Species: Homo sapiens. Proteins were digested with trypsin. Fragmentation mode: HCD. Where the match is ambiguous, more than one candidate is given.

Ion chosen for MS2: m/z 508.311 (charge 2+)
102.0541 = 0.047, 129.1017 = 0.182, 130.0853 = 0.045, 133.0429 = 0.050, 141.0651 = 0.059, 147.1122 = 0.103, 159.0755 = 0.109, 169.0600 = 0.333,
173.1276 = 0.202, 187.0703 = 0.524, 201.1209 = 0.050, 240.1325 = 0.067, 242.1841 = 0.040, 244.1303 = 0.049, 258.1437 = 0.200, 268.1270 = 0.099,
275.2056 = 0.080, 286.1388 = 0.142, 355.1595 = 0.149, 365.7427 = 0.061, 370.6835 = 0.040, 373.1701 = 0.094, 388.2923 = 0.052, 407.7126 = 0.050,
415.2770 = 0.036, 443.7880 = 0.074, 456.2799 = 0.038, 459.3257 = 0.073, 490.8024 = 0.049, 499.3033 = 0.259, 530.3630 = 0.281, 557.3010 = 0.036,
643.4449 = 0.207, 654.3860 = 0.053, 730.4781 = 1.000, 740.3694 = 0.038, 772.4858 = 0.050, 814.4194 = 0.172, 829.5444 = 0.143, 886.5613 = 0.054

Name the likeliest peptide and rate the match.
1. [Acetyl]-SGVSLAALKK - 0.99

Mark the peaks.
- 147.1122: y1
- 275.2056: y2
- 388.2923: y3
- 459.3257: y4
- 530.3630: y5
- 643.4449: y6
- 730.4781: y7
- 365.7427: y7²⁺
- 829.5444: y8
- 415.2770: y8²⁺
- 886.5613: y9
- 443.7880: y9²⁺
- 187.0703: b2
- 286.1388: b3
- 373.1701: b4
- 129.1017: y1-H2O
- 130.0853: y1-NH3
- 169.0600: b2-H2O
- 268.1270: b3-H2O
- 355.1595: b4-H2O
- 102.0541: a1
- 159.0755: a2
- 258.1437: a3
- 499.3033: prec-H2O²⁺
- 173.1276: int. SL-CO
- 201.1209: int. SL
- 242.1841: int. LK
- 244.1303: int. GVS